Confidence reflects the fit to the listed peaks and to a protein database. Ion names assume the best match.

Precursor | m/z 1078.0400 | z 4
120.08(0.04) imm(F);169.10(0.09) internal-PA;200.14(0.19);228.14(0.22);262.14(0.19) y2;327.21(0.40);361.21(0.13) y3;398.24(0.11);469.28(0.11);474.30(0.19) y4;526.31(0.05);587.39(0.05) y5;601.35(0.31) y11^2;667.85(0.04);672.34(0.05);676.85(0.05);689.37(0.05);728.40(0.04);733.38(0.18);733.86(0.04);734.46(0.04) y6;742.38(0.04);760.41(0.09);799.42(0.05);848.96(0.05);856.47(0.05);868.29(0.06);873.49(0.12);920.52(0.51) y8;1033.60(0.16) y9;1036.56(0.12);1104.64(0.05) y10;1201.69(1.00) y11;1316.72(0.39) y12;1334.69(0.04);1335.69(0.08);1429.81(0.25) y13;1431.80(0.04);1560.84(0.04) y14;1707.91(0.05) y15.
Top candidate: LVAAGYALYGSATMLVLAMDC(cam)GVNC(cam)FMLDPAIGEFILVDK, probable, 90%
Mods: carbamidomethylation on C21 and carbamidomethylation on C25; Chemical formula: C194H306N44O56S5; Monoisotopic mass: 4308.1053 Da; Intensity explained: 60%; Backbone bonds with an ion: 13 of 39; Taxon: Homo sapiens; Order not fixed by the main ion series: L1-C25, G33-E34, D39-K40

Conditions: The origin of the sample is Homo sapiens. Fragmentation mode: HCD.